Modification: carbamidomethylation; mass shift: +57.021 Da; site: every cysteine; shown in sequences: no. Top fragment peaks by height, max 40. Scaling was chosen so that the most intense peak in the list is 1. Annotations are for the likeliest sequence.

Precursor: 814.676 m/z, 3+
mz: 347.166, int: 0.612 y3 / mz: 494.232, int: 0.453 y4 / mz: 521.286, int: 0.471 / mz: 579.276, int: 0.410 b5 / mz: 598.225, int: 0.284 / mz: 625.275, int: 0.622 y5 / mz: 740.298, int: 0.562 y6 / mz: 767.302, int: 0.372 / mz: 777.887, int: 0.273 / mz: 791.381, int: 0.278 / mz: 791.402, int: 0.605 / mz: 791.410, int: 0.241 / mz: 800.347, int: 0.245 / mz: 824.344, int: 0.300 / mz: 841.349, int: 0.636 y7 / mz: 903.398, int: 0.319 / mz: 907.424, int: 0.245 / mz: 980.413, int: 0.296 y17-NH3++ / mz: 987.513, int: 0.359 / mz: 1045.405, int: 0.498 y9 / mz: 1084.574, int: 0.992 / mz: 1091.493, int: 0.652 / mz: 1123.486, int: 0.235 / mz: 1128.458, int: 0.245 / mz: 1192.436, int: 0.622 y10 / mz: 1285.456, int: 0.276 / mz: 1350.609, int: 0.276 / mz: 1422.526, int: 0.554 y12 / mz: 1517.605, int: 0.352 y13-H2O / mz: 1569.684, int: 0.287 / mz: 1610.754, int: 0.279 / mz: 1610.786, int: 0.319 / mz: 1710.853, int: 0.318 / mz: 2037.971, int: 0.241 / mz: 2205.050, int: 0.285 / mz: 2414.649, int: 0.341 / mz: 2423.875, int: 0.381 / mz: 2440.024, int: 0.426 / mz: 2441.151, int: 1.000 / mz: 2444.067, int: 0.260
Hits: {"TSYNLNDVLTEM(+15.99)GM(+15.99)TDMFGDR": "very high"}
Mods: oxidation on M12 and oxidation on M14 | Formula: C100H156N26O39S3 | Calculated mass: 2441.0185 Da | Intensity explained: 34% | Backbone bonds with an ion: 9 of 20 | Protein match: Thyroxine-binding globulin (LOC116062600, A0A8D0A8G9) | Precursor neutral mass: 2441.006 Da

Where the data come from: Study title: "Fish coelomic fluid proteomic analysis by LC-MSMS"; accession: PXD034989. Proteolysis: trypsin. Which instrument? timsTOF Pro.